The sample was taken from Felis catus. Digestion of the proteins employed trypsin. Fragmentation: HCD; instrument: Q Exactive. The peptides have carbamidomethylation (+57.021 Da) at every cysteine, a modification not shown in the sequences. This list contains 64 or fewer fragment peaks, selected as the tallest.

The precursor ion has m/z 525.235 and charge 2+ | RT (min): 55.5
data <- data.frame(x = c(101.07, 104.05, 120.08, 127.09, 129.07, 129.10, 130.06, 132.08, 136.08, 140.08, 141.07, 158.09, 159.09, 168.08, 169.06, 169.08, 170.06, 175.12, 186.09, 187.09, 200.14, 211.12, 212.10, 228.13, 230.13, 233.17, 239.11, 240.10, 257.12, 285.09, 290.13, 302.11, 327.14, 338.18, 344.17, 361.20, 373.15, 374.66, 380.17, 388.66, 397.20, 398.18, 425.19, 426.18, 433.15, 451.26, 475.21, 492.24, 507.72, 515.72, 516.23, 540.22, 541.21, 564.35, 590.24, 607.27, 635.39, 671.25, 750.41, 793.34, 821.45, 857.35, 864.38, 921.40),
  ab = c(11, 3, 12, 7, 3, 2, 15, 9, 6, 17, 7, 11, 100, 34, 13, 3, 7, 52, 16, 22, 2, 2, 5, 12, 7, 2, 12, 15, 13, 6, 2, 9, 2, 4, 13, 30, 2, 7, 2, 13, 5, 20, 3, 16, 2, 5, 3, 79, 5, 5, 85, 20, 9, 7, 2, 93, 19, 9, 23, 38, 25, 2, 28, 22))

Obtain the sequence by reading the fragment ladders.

The precursor sits at m/z 525.235 with charge 2+, so the neutral mass is 1048.455 Da.

Starting from water plus a proton (19.018), the y series reads from the C-terminus:
y1 175.12: +156.10 = R
y2 361.20: +186.08 = W
y3 492.24: +131.04 = M
y4 607.27: +115.03 = D
y5 793.34: +186.07 = W
y6 864.38: +71.04 = A
y7 921.40: +57.02 = G
Subtracting the last y ion from MH+: 128.06 = Q

b ladder, read from the N-terminal end, beginning with a proton (1.007):
b2 186.09: +185.08 = maybe A + N, or G + Q; order not shown
b3 257.12: +71.03 = A

The sequence assigned to this spectrum is QGAWDMWR, and its computed mass is 1048.455 Da.

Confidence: confident
Annotation: a(1) at 101.07, imm M at 104.05, int GA at 129.07, a(2) at 158.09, imm W at 159.09, b(2)-H2O at 168.08, b(2)-NH3 at 169.06, b(2)-H2O+i at 169.08, y(1) at 175.12, b(2) at 186.09, b(3)-H2O at 239.11, b(3)-NH3 at 240.10, b(3) at 257.12, int WD at 302.11, y(2)-NH3 at 344.17, y(2) at 361.20, int AWD at 373.15, y(5)-NH3²⁺ at 388.66, b(4)-H2O at 425.19, b(4)-NH3 at 426.18, int WDM at 433.15, y(3)-NH3 at 475.21, y(3) at 492.24, precursor-H2O²⁺ at 516.23, b(5)-H2O at 540.22, b(5)-NH3 at 541.21, y(4)-NH3 at 590.24, y(4) at 607.27, b(6)-H2O at 671.25, y(5) at 793.34, b(7)-H2O at 857.35, y(6) at 864.38, y(7) at 921.40